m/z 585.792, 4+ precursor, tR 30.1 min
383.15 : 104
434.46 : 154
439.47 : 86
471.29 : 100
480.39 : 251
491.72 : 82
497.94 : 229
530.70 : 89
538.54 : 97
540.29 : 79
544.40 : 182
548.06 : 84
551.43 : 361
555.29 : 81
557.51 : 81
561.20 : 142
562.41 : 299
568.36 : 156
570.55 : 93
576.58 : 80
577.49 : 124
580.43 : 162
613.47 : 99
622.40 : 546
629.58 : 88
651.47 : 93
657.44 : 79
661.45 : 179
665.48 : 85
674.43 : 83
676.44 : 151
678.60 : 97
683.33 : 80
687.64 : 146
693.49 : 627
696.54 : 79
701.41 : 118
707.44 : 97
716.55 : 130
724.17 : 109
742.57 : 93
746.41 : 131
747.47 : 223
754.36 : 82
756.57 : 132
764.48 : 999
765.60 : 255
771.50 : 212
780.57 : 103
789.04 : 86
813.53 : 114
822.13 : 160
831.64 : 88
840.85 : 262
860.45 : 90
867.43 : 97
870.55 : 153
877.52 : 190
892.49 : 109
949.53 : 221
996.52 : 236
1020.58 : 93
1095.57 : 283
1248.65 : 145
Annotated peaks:
m/z 439.47: b9 2+
m/z 480.39: y4
m/z 551.43: y5
m/z 580.43: b6
m/z 622.40: y6
m/z 665.48: a7
m/z 676.44: b7-NH3 or y7-NH3
m/z 687.64: b15-H2O 2+
m/z 693.49: y7
m/z 696.54: b15 2+
m/z 747.47: b8-NH3 or y8-NH3
m/z 764.48: y8 or b8
m/z 789.04: y17 2+ or b17 2+
m/z 877.52: b9
m/z 892.49: y9
m/z 949.53: y10
m/z 1020.58: y11
Best candidate: QHGAADIALNSAGNAGQAAAAYAAR [good, 90%]
Chemical formula: C97H154N34O34; Calculated mass: 2339.1367 Da; Intensity explained: 42%; Cleavages seen: 9 of 24; Measured neutral mass: 2339.139 Da; Order taken from the database: Q1-D6, I7-L9, N10-N14, Q17-A18, Y22-R25

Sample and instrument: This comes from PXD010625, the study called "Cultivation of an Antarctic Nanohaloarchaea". The sample: run type: fraction series; organism: Candidatus Nanohaloarchaeum antarcticus with Halorubrum lacusprofundi (enrichment co-culture); material: cells (whole cell protein extract); extract: SDS-PAGE gel slice, in-gel trypsin digest; fraction: gel slice 52-95 kDa. Peptides were produced with trypsin as the protease. Instrument: Orbitrap Fusion Lumos. Fragments were measured at unit resolution, so match them within 0.5 m/z.